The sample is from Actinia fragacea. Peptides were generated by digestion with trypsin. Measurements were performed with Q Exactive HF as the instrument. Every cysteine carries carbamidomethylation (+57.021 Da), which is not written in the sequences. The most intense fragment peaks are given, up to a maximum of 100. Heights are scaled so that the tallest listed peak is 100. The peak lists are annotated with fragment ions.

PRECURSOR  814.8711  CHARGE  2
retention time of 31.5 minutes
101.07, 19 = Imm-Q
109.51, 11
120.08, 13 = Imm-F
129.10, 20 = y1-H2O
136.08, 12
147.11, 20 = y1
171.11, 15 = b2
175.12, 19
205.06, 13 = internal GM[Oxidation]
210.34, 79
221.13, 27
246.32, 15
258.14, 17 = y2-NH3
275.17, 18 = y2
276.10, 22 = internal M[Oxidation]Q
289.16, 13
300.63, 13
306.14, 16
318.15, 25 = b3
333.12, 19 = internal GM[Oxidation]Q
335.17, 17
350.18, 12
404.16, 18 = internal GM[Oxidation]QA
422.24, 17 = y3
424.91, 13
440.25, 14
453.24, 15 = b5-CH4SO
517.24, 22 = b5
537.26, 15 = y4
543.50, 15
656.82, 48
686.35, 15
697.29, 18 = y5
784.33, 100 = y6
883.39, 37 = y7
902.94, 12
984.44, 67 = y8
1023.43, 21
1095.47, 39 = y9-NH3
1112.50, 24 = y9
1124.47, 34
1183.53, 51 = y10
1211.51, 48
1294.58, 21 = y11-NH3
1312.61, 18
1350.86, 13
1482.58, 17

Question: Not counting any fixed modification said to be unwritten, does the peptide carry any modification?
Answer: Yes, the peptide is modified: oxidation on M3.

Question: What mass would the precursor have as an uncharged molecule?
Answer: The neutral mass is 1627.728 Da, from (m/z − 1.00728) × 2.

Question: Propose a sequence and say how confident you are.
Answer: LGM[Oxidation]QAQTVSCDFQK
ID confidence: 99%
Other possibilities: none close